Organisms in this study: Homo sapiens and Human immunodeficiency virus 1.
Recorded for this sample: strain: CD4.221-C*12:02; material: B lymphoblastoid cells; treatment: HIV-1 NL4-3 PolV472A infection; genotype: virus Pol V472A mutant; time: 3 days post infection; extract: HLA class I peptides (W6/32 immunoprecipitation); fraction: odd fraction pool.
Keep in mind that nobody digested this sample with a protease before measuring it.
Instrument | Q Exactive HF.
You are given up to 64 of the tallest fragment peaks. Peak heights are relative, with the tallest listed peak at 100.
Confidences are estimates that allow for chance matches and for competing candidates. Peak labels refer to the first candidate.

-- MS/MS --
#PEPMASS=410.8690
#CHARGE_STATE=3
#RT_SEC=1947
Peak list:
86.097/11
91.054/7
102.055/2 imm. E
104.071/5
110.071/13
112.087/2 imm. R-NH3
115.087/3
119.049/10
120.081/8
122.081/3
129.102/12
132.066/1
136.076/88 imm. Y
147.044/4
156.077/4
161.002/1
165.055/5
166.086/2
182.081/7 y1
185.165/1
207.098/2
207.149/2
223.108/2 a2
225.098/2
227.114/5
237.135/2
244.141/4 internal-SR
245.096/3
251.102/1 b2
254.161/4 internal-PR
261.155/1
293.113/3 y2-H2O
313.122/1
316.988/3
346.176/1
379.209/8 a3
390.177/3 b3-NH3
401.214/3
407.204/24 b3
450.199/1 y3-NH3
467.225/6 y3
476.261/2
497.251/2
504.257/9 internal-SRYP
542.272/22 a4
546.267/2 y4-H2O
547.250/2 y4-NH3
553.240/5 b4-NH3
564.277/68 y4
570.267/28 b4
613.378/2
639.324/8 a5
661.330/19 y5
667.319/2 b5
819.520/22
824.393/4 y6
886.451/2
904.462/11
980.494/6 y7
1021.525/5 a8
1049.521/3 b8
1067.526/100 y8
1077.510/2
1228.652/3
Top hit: YSRYPPREY [firm]
Theoretical neutral mass: 1229.5829 Da | Precursor mass error: +1.8 ppm | Matched intensity: 73% | Bonds covered: 7 of 8 | Source protein: E3 ubiquitin-protein ligase Praja-1 (PJA1, Q8NG27) | Protein positions: 96-104 | Stretches of unproven order: R7-E8